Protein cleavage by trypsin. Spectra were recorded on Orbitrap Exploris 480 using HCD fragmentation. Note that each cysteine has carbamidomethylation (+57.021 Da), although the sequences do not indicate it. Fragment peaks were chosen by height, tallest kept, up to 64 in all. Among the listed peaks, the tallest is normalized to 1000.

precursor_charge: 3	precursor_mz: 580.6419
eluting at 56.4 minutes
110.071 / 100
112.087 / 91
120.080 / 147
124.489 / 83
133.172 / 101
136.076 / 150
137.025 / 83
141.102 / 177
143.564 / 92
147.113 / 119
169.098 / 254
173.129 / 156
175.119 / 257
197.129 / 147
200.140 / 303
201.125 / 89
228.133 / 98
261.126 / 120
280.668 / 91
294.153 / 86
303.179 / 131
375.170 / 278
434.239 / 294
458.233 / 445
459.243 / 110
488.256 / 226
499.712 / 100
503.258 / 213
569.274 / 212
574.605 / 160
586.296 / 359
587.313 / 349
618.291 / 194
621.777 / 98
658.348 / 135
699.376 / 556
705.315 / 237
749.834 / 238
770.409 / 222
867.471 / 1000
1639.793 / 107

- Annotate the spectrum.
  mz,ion
175.119,y1
458.233,y4
586.296,y5
699.376,y6
770.409,y7
867.471,y8
434.239,y8 2+
228.133,b2
375.170,b3
488.256,b4
587.313,b5
658.348,b6
569.274,y5-NH3
200.140,a2
141.102,internal PA-CO
169.098,internal PA
261.126,internal IM(+15.99)
112.087,imm R-NH3

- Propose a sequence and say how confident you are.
  NIM(+15.99)LVASQPALQGPER
Conf.: 0.99

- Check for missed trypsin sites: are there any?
  The peptide contains none.

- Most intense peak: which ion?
  The peak at m/z 867.471 is assigned to y8, which represents the last 8 residues (PALQGPER), charge 1+.

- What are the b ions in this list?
  b2, b3, b4, b5 and b6.